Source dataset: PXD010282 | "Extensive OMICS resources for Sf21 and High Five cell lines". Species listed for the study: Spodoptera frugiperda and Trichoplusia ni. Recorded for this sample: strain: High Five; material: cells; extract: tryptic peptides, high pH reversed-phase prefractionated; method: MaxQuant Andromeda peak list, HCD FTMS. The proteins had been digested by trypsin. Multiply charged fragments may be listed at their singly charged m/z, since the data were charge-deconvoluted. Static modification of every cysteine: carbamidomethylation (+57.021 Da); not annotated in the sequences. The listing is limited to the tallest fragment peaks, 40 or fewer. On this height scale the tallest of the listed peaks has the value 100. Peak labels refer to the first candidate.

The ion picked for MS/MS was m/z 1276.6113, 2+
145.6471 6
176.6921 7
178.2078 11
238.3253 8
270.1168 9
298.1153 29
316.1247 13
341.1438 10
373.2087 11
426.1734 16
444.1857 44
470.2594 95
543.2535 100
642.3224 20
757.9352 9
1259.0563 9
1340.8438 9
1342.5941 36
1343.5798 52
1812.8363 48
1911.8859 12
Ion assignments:
mz,ion
373.2087,y3+ +PEK
470.2594,y4+ +P
316.1247,b3+ +[+43.0058]-GNT
444.1857,b4+ +Q
543.2535,b5+ +V
642.3224,b6+ +V
298.1153,b3-H2O+
426.1734,b4-H2O+
341.1438,QDP internal
Peptide call: [+43.0058]-GNTQVVVPFLTESYSSSQDPPEK
Conf.: 40%
Observed mass: 2551.208 Da